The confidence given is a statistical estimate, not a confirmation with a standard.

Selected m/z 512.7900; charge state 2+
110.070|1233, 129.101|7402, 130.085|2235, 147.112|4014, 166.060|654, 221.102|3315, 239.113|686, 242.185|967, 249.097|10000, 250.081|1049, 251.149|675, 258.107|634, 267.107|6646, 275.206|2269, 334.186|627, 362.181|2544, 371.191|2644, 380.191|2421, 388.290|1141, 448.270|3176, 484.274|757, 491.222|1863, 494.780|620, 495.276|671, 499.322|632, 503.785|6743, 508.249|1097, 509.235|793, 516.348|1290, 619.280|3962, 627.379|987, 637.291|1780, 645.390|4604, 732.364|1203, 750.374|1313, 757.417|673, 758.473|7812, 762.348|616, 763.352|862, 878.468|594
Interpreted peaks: 147.112 is y1 +K, 275.206 is y2 +K, 388.290 is y3 +L, 516.348 is y4 +Q, 645.390 is y5 +E, 758.473 is y6 +I, 448.270 is y7^2+ +H, 267.107 is b2 +EH, 380.191 is b3 +I, 509.235 is b4 +E, 637.291 is b5 +Q, 750.374 is b6 +L, 878.468 is b7 +K, 129.101 is y1-H2O, 130.085 is y1-NH3, 499.322 is y4-NH3, 627.379 is y5-H2O, 249.097 is b2-H2O, 362.181 is b3-H2O, 491.222 is b4-H2O, 619.280 is b5-H2O, 732.364 is b6-H2O, 239.113 is a2, 503.785 is parent-H2O^2+, 242.185 is LK internal, 251.149 is HI internal, 258.107 is EQ internal, 371.191 is IEQ internal, 484.274 is IEQL internal, 508.249 is HIEQ internal, 110.070 is imm(H)
Best hit: EHIEQLKK
Confidence: high
Chemical formula: C45H77N13O14 | Calculated monoisotopic mass: 1023.5713 Da | Precursor error: -5.7 ppm | Matched intensity: 90% | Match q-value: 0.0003 | From protein: NH(3)-dependent NAD(+) synthetase (Fjoh_1792, A5FJ01) | Location: 75-82 | Organism: Flavobacterium johnsoniae | Precursor neutral mass: 1023.565 Da

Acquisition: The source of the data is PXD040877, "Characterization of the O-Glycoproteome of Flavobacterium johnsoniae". The material is from Flavobacterium johnsoniae UW101. Recorded for this sample: strain: UW101; material: soluble fraction; extract: SDS-PAGE gel bands, trypsin digest. Digest: trypsin. Run on Orbitrap Fusion Lumos.